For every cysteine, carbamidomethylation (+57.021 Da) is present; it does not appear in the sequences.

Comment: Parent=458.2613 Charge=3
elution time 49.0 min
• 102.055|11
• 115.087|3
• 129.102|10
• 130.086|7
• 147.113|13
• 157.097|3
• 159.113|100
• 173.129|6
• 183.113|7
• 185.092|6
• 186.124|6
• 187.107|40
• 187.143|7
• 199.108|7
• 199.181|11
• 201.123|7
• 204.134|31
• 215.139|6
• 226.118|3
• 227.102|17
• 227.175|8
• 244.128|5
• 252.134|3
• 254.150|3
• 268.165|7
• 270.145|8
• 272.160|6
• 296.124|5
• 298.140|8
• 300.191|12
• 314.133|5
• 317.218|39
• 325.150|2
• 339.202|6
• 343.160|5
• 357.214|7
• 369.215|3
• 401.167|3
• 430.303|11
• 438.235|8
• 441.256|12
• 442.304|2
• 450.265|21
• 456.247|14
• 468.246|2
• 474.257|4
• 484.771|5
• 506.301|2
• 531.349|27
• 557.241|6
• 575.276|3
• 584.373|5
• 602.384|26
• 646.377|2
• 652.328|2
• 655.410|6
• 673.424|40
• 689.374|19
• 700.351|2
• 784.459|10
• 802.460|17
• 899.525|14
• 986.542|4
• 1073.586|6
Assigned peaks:
m/z 147.113: y1 +K
m/z 204.134: y2 +G
m/z 317.218: y3 +I
m/z 159.113: y3^2
m/z 430.303: y4 +I
m/z 531.349: y5 +T
m/z 602.384: y6 +A
m/z 673.424: y7 +A
m/z 802.460: y8 +E
m/z 899.525: y9 +P
m/z 450.265: y9^2
m/z 986.542: y10 +S
m/z 1073.586: y11 +S
m/z 187.107: b2 +SV
m/z 300.191: b3 +I
m/z 474.257: b5 +SS
m/z 700.351: b7 +PE
m/z 129.102: y1-H2O
m/z 130.086: y1-NH3
m/z 186.124: y2-H2O
m/z 584.373: y6-H2O
m/z 655.410: y7-H2O
m/z 784.459: y8-H2O
m/z 441.256: y9-H2O^2
m/z 484.771: y10-H2O^2
m/z 369.215: b4-H2O
m/z 456.247: b5-H2O
m/z 157.097: internal SP-CO
m/z 173.129: internal IS-CO
m/z 183.113: internal IS-H2O
m/z 185.092: internal SP
m/z 187.143: internal TI-CO
m/z 199.108: internal PE-CO
m/z 199.181: internal II-CO
m/z 201.123: internal IS
m/z 215.139: internal TI
m/z 226.118: internal AAT-H2O
m/z 227.102: internal PE
m/z 227.175: internal II
m/z 244.128: internal AAT
m/z 296.124: internal SPE-H2O
m/z 298.140: internal PEA
m/z 314.133: internal SPE
m/z 357.214: internal AATI
m/z 401.167: internal SSPE
m/z 102.055: immonium E
Candidates:
#1 SVISSPEAATIIGK: 99%
Mods: none; Molecular formula: C60H105N15O21; Matched intensity: 87%; Bonds covered: 12 of 13; Protein: K Homology domain-containing protein (SMACR_04885, A0A8S8ZYY1); Stretches of unproven order: S1-V2

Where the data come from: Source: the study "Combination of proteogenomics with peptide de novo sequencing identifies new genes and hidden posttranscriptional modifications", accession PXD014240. The analysed material came from Sordaria macrospora. Recorded for this sample: strain: R19027 (wild type); genotype: wild type; genome: PRJNA391581; material: mycelium; time: 7 days; medium: BMM liquid medium; method: trypsin digestion, pH 8. The protease here was trypsin.